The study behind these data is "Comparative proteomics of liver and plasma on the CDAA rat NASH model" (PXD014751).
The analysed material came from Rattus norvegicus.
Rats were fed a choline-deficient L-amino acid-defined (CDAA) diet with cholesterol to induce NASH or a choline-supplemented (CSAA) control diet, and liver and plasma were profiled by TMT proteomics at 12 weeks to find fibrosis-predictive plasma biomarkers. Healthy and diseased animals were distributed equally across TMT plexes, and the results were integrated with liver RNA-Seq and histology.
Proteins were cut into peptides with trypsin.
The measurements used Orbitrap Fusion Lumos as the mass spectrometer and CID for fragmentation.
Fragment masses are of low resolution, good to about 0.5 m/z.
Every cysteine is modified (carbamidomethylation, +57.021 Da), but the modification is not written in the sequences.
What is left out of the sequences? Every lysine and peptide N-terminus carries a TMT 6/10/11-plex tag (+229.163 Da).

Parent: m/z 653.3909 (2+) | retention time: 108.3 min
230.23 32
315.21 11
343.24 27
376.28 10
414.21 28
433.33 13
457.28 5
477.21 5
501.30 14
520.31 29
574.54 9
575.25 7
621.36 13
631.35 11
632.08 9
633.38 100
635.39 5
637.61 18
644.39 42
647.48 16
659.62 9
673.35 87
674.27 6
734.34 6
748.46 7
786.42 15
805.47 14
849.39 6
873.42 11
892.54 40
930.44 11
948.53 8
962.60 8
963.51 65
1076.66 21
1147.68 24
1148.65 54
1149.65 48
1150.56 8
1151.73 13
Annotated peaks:
376.28: y1
433.33: y2
520.31: y3
633.38: y4
748.46: y5
805.47: y6
892.54: y7
963.51: y8
343.24: b1
414.21: b2
501.30: b3
673.35: b5
786.42: b6
873.42: b7
930.44: b8
315.21: a1
644.39: parent-H2O²⁺
674.27: b5 13C
Possible peptides:
#1 IASGDISGK (very high)
Monoisotopic mass: 1304.7706 Da | Share of listed intensity explained: 61% | Backbone bonds with an ion: 8 of 8 | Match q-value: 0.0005 | Source protein: WD repeat-containing protein 1 (Wdr1, Q5RKI0) | Specificity: one end was not made by the enzyme